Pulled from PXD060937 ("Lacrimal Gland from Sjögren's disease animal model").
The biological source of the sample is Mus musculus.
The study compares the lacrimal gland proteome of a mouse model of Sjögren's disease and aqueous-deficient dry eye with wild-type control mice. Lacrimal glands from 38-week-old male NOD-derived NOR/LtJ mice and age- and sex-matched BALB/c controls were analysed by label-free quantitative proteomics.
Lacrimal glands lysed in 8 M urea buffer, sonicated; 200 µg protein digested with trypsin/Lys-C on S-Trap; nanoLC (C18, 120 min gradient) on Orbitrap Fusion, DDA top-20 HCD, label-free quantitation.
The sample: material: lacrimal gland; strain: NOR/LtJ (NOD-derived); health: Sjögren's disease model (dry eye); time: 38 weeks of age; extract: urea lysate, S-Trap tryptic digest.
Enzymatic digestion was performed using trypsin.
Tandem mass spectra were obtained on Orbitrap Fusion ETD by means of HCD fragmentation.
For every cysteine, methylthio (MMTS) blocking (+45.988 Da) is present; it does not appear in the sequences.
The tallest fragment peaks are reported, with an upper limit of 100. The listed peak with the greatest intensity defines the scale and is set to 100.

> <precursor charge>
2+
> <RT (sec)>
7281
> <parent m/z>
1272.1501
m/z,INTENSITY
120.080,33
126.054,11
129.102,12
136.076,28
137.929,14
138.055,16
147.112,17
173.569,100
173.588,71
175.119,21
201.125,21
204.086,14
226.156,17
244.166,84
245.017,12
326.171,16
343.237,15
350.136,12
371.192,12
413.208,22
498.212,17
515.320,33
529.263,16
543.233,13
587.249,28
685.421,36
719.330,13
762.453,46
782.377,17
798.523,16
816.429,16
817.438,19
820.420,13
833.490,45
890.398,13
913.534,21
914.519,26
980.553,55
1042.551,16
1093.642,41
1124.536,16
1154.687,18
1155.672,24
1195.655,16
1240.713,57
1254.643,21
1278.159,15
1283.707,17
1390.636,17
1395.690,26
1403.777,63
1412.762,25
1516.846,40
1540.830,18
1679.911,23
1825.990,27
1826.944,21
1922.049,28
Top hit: ASLDSMLGDLEQELQDLGIATVPK, probability 99%
PTMs: none
Calculated monoisotopic mass: 2542.2836 Da
Backbone bonds with an ion: 12 of 23
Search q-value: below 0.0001
Protein's organism: Mus musculus
Neutral mass: 2542.286 Da
Order not fixed by the main ion series: A1-L7, G8-D9, E11-Q12, L14-Q15, G18-I19, A20-T21
Interpreted peaks: 147.112 (y1); 244.166 (y2); 343.237 (y3); 515.320 (y5); 685.421 (y7); 798.523 (y8); 913.534 (y9); 1154.687 (y11); 1283.707 (y12); 1540.830 (y14); 1825.990 (y17); 890.398 (b9); 129.102 (y1-18); 226.156 (y2-18); 1922.049 (y18-17); 587.249 (b6-18); 371.192 (internal LEQ)
Probably mixed in: DPLPTVNQYLYFLFAPTLIYR/2 at m/z 1272.68, with 175.119 (y1); 326.171 (b3); 762.453 (y6); 833.490 (y7); 1093.642 (y9); 1240.713 (y10); 1403.777 (y11)